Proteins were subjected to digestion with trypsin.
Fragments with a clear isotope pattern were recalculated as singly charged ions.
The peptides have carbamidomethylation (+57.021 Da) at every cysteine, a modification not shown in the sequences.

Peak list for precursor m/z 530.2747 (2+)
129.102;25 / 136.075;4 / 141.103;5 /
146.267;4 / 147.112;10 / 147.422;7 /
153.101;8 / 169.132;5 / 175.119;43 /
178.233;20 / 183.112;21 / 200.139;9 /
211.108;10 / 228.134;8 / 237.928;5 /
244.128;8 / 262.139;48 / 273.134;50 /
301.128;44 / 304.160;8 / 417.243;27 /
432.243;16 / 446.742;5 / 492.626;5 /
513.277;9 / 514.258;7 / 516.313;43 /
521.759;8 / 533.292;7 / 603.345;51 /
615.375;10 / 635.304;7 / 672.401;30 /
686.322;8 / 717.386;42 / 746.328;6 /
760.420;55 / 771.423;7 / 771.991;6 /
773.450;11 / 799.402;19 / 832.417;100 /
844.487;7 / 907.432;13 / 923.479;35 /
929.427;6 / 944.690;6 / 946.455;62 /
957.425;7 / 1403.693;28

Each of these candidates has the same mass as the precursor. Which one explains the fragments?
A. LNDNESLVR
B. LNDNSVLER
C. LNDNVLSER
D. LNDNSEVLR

LNDNSVLER (B).

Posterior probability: 0.99
Assignments:
m/z 832.42: y7
m/z 946.46: y8
m/z 603.35: y5
m/z 516.31: y4
m/z 175.12: y1
m/z 717.39: y6
m/z 417.24: y3
m/z 211.11: b2-NH3
m/z 200.14: a2
m/z 228.13: b2
m/z 304.16: y2
m/z 521.76: prec-NH3²⁺
m/z 929.43: y8-NH3